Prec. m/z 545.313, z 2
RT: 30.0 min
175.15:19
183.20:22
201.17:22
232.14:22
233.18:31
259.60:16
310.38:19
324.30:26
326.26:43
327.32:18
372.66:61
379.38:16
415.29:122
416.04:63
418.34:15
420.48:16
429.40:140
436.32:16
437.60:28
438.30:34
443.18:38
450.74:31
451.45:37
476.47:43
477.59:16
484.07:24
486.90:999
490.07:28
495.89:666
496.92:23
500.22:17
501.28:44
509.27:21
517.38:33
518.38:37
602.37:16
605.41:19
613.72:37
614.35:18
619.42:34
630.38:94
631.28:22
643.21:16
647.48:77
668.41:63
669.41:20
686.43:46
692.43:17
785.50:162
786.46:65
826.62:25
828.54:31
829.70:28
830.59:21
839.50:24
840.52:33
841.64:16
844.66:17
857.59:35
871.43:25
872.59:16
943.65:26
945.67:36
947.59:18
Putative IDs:
1. (+304.21)-GREPIDV (90%)
PTMs: an iTRAQ 8-plex tag on the N-terminus
Formula: C40[13C]7H80N13[15N]O15
Calculated monoisotopic mass: 1088.6133 Da
Matched intensity: 42%
Cleavages seen: 4 of 6
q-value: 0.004
Protein: Ragulator complex protein LAMTOR4 (Lamtor4, D4AD29)
Position in protein: 93-99
Precursor neutral mass: 1088.611 Da
Peak identities:
175.15:19 (?)
183.20:22 (?)
201.17:22 (?)
232.14:22 (?)
233.18:31 (y2)
259.60:16 (?)
310.38:19 (?)
324.30:26 (?)
326.26:43 (?)
327.32:18 (?)
372.66:61 (?)
379.38:16 (?)
415.29:122 (?)
416.04:63 (?)
418.34:15 (?)
420.48:16 (?)
429.40:140 (b5²⁺)
436.32:16 (?)
437.60:28 (?)
438.30:34 (?)
443.18:38 (y4)
450.74:31 (?)
451.45:37 (?)
476.47:43 (?)
477.59:16 (?)
484.07:24 (?)
486.90:999 (b6²⁺)
490.07:28 (?)
495.89:666 (?)
496.92:23 (?)
500.22:17 (?)
501.28:44 (b2-NH3)
509.27:21 (?)
517.38:33 (?)
518.38:37 (b2)
602.37:16 (?)
605.41:19 (?)
613.72:37 (?)
614.35:18 (?)
619.42:34 (a3)
630.38:94 (b3-NH3)
631.28:22 (b3-NH3+i)
643.21:16 (?)
647.48:77 (b3)
668.41:63 (?)
669.41:20 (?)
686.43:46 (?)
692.43:17 (?)
785.50:162 (?)
786.46:65 (?)
826.62:25 (?)
828.54:31 (?)
829.70:28 (?)
830.59:21 (?)
839.50:24 (b5-H2O)
840.52:33 (b5-NH3)
841.64:16 (b5-NH3+i)
844.66:17 (?)
857.59:35 (b5)
871.43:25 (?)
872.59:16 (?)
943.65:26 (?)
945.67:36 (?)
947.59:18 (?)

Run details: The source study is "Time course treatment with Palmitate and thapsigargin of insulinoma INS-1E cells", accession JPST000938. The sample is from Rattus rattus. The sample: material: INS-1E insulinoma cells; strain: INS-1E. Digest: trypsin. Run on LTQ Orbitrap Velos, fragmented with CID. Low-resolution MS/MS; allow 0.5 m/z on fragment masses.